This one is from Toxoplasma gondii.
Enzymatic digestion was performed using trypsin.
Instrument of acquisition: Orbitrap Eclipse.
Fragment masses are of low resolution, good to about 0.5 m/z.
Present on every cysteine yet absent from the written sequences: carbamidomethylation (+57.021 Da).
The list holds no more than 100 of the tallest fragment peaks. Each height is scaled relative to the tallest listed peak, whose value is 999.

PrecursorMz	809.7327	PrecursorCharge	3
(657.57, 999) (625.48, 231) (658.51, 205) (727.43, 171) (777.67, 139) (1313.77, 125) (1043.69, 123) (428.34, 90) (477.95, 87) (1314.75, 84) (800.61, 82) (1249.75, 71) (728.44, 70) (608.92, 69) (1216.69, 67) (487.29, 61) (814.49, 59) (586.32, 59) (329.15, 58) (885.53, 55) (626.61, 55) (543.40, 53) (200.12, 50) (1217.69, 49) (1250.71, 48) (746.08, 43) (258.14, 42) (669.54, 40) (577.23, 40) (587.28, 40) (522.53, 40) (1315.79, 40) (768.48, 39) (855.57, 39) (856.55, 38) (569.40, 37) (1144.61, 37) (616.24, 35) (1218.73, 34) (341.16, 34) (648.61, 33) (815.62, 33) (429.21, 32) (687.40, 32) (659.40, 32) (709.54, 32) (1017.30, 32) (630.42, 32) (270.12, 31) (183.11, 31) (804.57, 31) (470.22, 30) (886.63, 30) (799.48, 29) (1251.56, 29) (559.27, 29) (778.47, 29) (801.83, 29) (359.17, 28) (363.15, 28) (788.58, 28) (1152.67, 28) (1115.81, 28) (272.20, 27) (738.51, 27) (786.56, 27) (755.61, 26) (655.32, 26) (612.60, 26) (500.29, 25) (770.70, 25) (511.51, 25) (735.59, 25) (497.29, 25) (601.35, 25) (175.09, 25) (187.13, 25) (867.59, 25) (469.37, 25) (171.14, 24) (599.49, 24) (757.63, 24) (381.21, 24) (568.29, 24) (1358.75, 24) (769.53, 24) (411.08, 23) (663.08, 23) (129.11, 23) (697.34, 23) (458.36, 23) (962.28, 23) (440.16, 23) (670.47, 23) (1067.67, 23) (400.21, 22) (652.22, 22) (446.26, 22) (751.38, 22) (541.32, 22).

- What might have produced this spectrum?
  1) AQESAVTVSVAAPPSM[Oxidation]ASPSPSSPR | firm, 99%

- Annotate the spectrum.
  m/z 446.26: y4
m/z 543.40: y5
m/z 630.42: y6
m/z 727.43: y7
m/z 814.49: y8
m/z 885.53: y9
m/z 1216.69: y12
m/z 608.92: y12 2+
m/z 1313.77: y13
m/z 657.57: y13 2+
m/z 777.67: y16 2+
m/z 200.12: b2
m/z 329.15: b3
m/z 487.29: b5
m/z 586.32: b6
m/z 687.40: b7
m/z 786.56: b8
m/z 1043.69: b11
m/z 428.34: y4-H2O
m/z 183.11: b2-NH3
m/z 470.22: b5-NH3
m/z 768.48: b8-H2O
m/z 477.95: b10-H2O 2+
m/z 429.21: y4-H2O M+1
m/z 769.53: b8-H2O M+1
m/z 815.62: y8 M+1
m/z 886.63: y9 M+1
m/z 1217.69: y12 M+1
m/z 1314.75: y13 M+1